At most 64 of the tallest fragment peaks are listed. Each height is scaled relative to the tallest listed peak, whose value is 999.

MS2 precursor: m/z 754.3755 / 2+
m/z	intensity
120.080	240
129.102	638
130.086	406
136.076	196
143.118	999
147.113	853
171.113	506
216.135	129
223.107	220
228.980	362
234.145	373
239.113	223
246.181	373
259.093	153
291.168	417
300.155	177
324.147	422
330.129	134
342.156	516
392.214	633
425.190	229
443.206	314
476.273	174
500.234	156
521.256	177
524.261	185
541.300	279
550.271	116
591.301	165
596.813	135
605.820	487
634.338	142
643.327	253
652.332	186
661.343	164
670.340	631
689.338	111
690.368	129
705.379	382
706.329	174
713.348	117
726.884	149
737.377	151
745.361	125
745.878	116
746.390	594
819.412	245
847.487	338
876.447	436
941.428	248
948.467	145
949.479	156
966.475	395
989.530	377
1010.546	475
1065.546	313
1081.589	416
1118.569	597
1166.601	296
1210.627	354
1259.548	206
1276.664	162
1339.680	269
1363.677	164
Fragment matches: 147.113 y1 +K; 246.181 y2 +V; 476.273 y4 +TE; 591.301 y5 +D; 706.329 y6 +D; 819.412 y7 +I; 966.475 y8 +F; 1065.546 y9 +V; 1166.601 y10 +T; 652.332 y11^2 +H; 342.156 b3 +GFH; 443.206 b4 +T; 689.338 b6 +VF; 129.102 y1-H2O; 130.086 y1-NH3; 948.467 y8-H2O; 643.327 y11-H2O^2; 324.147 b3-H2O; 425.190 b4-H2O; 524.261 b5-H2O; 661.343 a6; 120.080 immonium F
Proposed peptides:
1. GFHTVFIDDTEVK (high, 99%)
Formula: C69H102N16O22
Matched intensity: 35%
Backbone bonds with an ion: 10 of 12
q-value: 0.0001
Neutral mass: 1506.736 Da

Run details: The protease used was trypsin. MS2 spectra: HCD, acquired on Orbitrap Exploris 480.